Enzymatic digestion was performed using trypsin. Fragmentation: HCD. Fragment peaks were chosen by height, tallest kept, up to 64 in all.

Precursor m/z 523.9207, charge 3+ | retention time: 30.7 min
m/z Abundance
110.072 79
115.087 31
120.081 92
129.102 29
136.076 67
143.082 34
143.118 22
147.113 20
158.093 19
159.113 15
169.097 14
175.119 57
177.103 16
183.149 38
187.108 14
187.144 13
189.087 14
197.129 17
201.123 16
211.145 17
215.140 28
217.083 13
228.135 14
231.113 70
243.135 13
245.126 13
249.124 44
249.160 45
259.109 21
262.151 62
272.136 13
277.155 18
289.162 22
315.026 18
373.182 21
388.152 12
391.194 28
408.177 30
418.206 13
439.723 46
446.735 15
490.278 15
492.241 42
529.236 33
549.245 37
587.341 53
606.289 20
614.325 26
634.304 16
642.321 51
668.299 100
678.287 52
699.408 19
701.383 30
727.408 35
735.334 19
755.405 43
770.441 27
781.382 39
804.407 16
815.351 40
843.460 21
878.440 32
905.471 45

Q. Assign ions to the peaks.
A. [(175.119, "y1 +R"), (289.162, "y2 +N"), (418.206, "y3 +E"), (549.245, "y4 +M"), (678.287, "y5 +E"), (815.351, "y6 +H"), (408.177, "y6 2+"), (272.136, "b2 +DR"), (529.236, "b4 +EQ"), (642.321, "b5 +L"), (755.405, "b6 +I"), (446.735, "b7 2+ +H"), (158.093, "y1-NH3"), (373.182, "a3"), (614.325, "a5"), (727.408, "a6"), (110.072, "imm H")]

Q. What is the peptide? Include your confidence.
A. {"DREQLIHEMENR": "secure"}

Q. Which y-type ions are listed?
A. y1, y2, y3, y4, y5 and y6.

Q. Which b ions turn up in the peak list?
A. b2, b4, b5, b6 and b7.